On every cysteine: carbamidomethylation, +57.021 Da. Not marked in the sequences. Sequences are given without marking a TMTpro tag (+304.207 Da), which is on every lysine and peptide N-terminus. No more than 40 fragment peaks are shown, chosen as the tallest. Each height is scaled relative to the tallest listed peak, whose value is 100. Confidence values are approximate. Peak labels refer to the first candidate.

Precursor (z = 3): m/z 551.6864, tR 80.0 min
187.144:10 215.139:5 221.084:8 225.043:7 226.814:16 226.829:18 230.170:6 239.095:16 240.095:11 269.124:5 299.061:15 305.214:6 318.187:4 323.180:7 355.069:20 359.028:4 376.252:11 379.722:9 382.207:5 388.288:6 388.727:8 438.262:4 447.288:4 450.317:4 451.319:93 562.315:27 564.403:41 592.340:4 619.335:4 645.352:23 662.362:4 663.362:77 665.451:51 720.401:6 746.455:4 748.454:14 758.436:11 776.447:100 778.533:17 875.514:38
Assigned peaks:
| m/z | ion |
|---|---|
| 451.319 | y1 |
| 564.403 | y2 |
| 665.451 | y3 |
| 778.533 | y4 |
| 376.252 | b1 |
| 447.288 | b2 |
| 562.315 | b3 |
| 663.362 | b4 |
| 776.447 | b5 |
| 875.514 | b6 |
| 645.352 | b4-H2O |
| 758.436 | b5-H2O |
| 748.454 | a5 |
| 187.144 | internal-TL-CO |
| 215.139 | internal-TL |
| 305.214 | cleaved tag |
Ranking:
* AADTLVITLK (99%)
Calculated mass: 1652.0370 Da
Error: +0.3 ppm
Matched intensity: 73%
Backbone bonds with an ion: 9 of 9
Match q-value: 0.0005
Protein match: RDD domain-containing protein (Bd1242, Q6MNK7)
Neutral mass: 1652.037 Da

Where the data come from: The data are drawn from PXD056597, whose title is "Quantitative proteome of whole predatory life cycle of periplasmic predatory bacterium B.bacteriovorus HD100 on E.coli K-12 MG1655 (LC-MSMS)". In terms of species, the sample is from Bdellovibrio bacteriovorus HD100. Experimental condition: strain: HD100 and K-12 MG1655; material: cell pellet; genotype: wild type; medium: Ca/HEPES buffer. Digest: trypsin. Instrument: Orbitrap Fusion Lumos.